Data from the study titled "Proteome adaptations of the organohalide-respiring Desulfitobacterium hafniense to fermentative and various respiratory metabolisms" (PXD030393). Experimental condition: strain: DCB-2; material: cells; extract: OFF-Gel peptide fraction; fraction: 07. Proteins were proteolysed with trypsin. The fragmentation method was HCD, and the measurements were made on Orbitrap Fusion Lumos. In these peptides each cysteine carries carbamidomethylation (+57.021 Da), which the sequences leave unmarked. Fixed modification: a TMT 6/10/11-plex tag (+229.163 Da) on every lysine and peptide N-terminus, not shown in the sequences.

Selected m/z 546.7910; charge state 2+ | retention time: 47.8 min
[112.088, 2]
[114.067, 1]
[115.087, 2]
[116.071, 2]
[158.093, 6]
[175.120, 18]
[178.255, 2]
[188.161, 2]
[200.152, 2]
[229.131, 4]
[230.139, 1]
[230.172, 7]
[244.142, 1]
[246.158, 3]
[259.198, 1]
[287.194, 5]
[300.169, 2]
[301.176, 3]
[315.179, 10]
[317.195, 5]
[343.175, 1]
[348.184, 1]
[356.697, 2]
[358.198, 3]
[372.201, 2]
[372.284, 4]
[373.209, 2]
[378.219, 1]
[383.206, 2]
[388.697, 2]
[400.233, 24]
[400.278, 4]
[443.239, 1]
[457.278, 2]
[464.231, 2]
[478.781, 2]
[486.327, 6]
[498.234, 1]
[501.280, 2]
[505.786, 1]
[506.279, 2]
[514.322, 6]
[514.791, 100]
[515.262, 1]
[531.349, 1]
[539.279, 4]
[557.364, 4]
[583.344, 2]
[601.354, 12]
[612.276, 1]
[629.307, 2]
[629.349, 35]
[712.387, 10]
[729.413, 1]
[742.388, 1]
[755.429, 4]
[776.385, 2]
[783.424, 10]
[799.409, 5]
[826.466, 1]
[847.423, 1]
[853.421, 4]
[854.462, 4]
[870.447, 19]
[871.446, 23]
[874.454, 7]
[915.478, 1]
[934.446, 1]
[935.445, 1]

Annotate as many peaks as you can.
175.120 is y1 | 246.158 is y2 | 317.195 is y3 | 464.231 is y4 | 287.194 is b1 | 400.278 is b2 | 514.322 is b3 | 629.349 is b4 | 776.385 is b5 | 847.423 is b6 | 158.093 is y1-NH3 | 229.131 is y2-NH3 | 300.169 is y3-NH3 | 400.233 is y4-CH4SO | 515.262 is y5-CH4SO | 629.307 is y6-CH4SO | 742.388 is y7-CH4SO | 712.387 is b5-CH4SO | 783.424 is b6-CH4SO | 854.462 is b7-CH4SO | 259.198 is a1 | 372.284 is a2 | 486.327 is a3 | 601.354 is a4 | 514.791 is prec-CH4SO++ | 112.088 is immonium R-NH3 | 230.172 is tag ion

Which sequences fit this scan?
  GLNDM[+15.9949]AAR, 99%

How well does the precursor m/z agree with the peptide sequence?
The calculated value is m/z 546.7871, and the resulting error is +7.1 ppm.

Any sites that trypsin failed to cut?
Zero missed sites.

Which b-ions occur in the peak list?
b1, b2, b3, b4, b5 and b6.

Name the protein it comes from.
FAD-dependent pyridine nucleotide-disulphide oxidoreductase (Dhaf_4566, B8FWR9), residues 291 to 298.